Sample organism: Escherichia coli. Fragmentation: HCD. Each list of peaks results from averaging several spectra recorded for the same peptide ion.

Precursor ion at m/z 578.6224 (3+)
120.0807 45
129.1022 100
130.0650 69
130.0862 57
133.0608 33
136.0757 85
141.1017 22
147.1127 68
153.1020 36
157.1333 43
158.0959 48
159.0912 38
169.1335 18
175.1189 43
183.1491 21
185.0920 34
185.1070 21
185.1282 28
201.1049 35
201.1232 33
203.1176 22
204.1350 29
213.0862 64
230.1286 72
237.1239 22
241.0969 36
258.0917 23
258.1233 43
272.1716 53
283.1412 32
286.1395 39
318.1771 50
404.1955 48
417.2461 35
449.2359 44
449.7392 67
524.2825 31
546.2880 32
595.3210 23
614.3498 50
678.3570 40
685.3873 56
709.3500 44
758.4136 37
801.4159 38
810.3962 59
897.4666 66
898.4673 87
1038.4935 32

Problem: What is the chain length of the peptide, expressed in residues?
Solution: 17 residues.

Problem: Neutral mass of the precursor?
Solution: It comes to 1732.845 Da, via (m/z − 1.00728) × 3.

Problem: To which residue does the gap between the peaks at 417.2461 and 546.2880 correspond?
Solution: The match is glutamate (E): gap 129.0419, residue mass 129.0426.

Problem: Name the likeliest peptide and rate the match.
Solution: LPAGGQATPMTYEVNGK
Confidence: 0.99

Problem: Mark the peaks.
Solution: y1-H2O (129.10), y1-NH3 (130.09), Imm-Y (136.08), y1 (147.11), a2 (183.15), y2 (204.14), int(PAGG) (283.14), y3 (318.18), y4 (417.25), b6 (524.28), y5 (546.29), b7 (595.32), b8-H2O (678.36), y6 (709.35), y7 (810.40), y9 (1038.49)